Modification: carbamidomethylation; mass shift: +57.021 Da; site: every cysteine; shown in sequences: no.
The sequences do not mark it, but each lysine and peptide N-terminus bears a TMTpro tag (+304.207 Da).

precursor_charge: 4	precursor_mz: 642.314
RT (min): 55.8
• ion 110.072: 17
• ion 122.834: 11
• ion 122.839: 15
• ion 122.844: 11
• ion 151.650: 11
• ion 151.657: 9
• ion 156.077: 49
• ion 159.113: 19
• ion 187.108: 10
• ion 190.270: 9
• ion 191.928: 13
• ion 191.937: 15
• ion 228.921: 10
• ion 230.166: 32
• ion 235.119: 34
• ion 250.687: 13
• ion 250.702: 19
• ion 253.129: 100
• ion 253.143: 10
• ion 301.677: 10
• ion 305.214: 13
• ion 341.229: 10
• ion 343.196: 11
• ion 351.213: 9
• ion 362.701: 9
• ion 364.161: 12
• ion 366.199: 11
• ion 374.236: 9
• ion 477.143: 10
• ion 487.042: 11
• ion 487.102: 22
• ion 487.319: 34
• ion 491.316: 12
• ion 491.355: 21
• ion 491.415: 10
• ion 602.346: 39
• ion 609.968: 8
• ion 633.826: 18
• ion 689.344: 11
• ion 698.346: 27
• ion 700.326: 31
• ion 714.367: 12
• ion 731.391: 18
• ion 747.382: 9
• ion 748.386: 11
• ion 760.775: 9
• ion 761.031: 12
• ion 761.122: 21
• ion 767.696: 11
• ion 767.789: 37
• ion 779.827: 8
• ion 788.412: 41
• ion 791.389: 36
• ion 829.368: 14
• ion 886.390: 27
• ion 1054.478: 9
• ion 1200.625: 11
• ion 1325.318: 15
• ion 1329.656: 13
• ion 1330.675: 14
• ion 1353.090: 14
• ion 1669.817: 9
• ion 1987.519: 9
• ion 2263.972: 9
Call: S(+79.97)LDEGVSVEGEKEHEPH (99%)
Formula: C94[13C]14H171N24[15N]4O41P | Backbone bonds with an ion: 8 of 16 | Organism: Mus musculus | Observed mass: 2565.227 Da | Order not shown by the fragments: S1-D3, S7-V8, G10-E15
Fragment matches: imm H = 110.07; y1 = 156.08; int. VS-CO = 159.11; int. VS = 187.11; y2-H2O = 235.12; y2 = 253.13; tag ion = 305.21; int. GVSV = 343.20; y3-H2O = 364.16; b2-H3PO4 = 487.32; b3-H3PO4 = 602.35; y8 2+ = 633.83; y9-H2O 2+ = 689.34; y9 2+ = 698.35; b3 = 700.33; b4-H3PO4 = 731.39; b5-H3PO4 = 788.41; y11 2+ = 791.39; b4 = 829.37; b5 = 886.39; b7-H2O = 1054.48

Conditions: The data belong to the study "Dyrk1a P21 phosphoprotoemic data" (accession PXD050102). Organism: Mus musculus. Sample conditions: material: whole brain; time: postnatal day 21; extract: phosphopeptide immunoaffinity enrichment. Proteolysis: trypsin. The peptide ions were fragmented by HCD; the mass spectrometer was Orbitrap Fusion.